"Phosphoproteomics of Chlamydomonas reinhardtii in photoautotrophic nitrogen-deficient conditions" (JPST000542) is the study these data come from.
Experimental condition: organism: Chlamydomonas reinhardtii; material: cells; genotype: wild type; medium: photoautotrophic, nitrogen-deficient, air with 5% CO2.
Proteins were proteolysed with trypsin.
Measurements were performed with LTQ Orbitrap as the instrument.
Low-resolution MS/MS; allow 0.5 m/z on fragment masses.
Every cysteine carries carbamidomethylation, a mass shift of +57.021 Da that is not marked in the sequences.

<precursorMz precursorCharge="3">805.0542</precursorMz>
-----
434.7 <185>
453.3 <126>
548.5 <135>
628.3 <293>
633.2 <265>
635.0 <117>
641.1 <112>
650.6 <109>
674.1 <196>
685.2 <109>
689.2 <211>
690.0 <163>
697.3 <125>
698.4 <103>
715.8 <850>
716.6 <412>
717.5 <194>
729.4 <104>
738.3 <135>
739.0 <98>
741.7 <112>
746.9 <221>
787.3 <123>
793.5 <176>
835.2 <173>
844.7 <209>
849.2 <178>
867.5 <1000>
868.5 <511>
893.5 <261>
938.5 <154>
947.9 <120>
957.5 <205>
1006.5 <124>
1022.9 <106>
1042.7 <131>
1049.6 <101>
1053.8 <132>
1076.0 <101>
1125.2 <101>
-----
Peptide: GGSAGRPAAEGAS[Phospho]PTGAAPAAPEGVVK
Confidence in the match: fair, 70%
Close rivals: GGS[Phospho]AGRPAAEGASPTGAAPAAPEGVVK, speculative, 15%; other, speculative, 15%
What each peak is, taking the likeliest candidate:
- y6, 628.3
- y9, 867.5
- y10, 938.5
- y14 2+, 633.2
- y22 2+, 1042.7
- b23 2+, 1006.5
- y12-NH3, 1049.6
- b17-H2O 2+, 729.4
- b23-H3PO4 2+, 957.5
- b26-H2O 2+, 1125.2
- b17 2+ or y24 3+, 738.3
- b21-H3PO4 2+ or y18 2+, 844.7
- b21 2+ or b11-H2O, 893.5
- y9 13C, 868.5